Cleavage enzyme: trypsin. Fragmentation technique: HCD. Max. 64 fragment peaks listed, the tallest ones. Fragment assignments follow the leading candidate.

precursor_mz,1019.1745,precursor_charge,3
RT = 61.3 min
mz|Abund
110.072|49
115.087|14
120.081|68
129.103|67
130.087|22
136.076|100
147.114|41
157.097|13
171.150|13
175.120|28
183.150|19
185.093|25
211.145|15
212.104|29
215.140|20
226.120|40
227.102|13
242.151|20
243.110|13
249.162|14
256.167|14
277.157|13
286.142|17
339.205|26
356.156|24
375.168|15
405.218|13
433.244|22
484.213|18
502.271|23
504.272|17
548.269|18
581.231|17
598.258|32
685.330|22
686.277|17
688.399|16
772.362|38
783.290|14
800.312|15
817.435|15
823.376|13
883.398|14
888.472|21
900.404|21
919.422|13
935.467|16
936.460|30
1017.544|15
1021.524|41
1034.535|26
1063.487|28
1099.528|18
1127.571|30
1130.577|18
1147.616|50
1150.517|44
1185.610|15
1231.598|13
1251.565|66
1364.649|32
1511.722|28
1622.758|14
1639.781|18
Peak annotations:
| m/z | ion |
|---|---|
| 147.114 | y1+ |
| 504.272 | y4+ |
| 688.399 | y6+ |
| 817.435 | y7+ |
| 888.472 | y8+ |
| 1130.577 | y10+ |
| 286.142 | b3+ |
| 935.467 | b9+ |
| 1034.535 | b10+ |
| 1147.616 | b11+ |
| 129.103 | y1-H2O+ |
| 130.087 | y1-NH3+ |
| 685.330 | y12-H2O++ |
| 375.168 | int PNY |
| 110.072 | imm H |
| 120.081 | imm F |
| 136.076 | imm Y |
First choice: GEVVLGEHNVLPNYFEQNQAEALDLEK, 90%
Modified residues: none
Molecular formula: C135H207N35O46
Precursor mass error: +2.7 ppm
Share of listed intensity explained: 36%
Observed mass: 3054.502 Da
Looks chimeric with: SDPSGNQNPQLYIQFLTSYQSHDGQTK [z=3] - y4+ 433.244, y5+ 548.269, b7+ 686.277, y7+ 772.362, y9+ 1063.487, y10+ 1150.517, y11+ 1251.565, y12+ 1364.649, y13+ 1511.722, y14+ 1639.781